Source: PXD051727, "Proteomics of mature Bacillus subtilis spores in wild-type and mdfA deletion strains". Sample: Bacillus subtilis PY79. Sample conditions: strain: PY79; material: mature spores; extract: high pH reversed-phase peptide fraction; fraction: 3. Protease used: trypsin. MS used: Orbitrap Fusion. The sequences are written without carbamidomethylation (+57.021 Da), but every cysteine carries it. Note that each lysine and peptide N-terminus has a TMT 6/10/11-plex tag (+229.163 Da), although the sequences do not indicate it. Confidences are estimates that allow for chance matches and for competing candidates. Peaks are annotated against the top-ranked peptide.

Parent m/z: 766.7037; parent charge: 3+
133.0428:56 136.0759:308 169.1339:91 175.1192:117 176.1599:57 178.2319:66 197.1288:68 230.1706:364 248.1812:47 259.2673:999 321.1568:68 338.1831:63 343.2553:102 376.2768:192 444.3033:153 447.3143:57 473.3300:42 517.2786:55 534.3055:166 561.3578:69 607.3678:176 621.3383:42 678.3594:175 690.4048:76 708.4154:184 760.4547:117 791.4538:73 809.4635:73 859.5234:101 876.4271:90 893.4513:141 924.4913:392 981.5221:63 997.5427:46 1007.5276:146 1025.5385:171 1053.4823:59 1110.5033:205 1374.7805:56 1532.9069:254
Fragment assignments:
133.0428 imm C(cam)
136.0759 imm Y
169.1339 int. PV-CO
175.1192 y1
197.1288 int. PV
230.1706 cleaved tag
321.1568 y2-NH3
338.1831 y2
343.2553 b1
444.3033 b2
517.2786 y4-NH3
534.3055 y4
607.3678 b3
621.3383 y5
678.3594 y6
690.4048 b4-H2O
708.4154 b4
791.4538 b5-H2O
809.4635 b5
876.4271 y8-NH3
893.4513 y8
924.4913 b6
997.5427 a7
1007.5276 b7-H2O
1025.5385 b7
1053.4823 y9
1110.5033 y10
Possible sequences:
#1 LTYTTDTYGCQSGSPVYR, confident, 99%
Elemental formula: C97[13C]4H153N24[15N]O34S
Theoretical neutral mass: 2297.0837 Da
Explained intensity: 63%
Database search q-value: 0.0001
Source protein: Extracellular metalloprotease (mpr, P39790)
Position in protein: 256-273
Organism: Bacillus subtilis